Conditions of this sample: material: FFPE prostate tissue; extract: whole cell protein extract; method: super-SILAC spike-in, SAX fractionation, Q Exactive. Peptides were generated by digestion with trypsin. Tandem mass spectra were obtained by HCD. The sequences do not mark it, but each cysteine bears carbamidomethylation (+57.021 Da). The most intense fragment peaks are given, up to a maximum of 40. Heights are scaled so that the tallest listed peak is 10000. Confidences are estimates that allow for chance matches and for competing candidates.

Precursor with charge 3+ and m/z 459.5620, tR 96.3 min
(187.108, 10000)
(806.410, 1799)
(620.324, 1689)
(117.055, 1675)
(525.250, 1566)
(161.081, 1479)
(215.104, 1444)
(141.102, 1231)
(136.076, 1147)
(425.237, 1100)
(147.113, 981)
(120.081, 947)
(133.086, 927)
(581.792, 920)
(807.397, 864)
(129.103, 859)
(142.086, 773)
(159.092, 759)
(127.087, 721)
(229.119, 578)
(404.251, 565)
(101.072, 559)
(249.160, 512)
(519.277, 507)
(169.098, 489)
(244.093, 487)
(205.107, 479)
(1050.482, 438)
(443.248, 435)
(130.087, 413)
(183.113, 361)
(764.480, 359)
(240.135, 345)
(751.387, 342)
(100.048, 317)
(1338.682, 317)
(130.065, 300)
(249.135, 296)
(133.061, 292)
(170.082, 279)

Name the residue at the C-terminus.
K, lysine.

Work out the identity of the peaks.
y1	147.113
y3	404.251
y4	519.277
y5	620.324
y6	806.410
y8^2+	525.250
y9^2+	581.792
b2	215.104
y1-H2O	129.103
y1-NH3	130.087
a2	187.108
LD internal	229.119
DQ internal	244.093
immonium Q	101.072
immonium W	159.092

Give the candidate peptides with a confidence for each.
DVLDQWTDKEK
Reliability: secure, 99%
Competing matches: none found

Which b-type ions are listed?
b2.

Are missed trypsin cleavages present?
Yes, 1: after K9.

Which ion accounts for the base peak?
m/z 187.108 is assigned as a2, that is, the first 2 residues (DV), charge 1+, minus CO.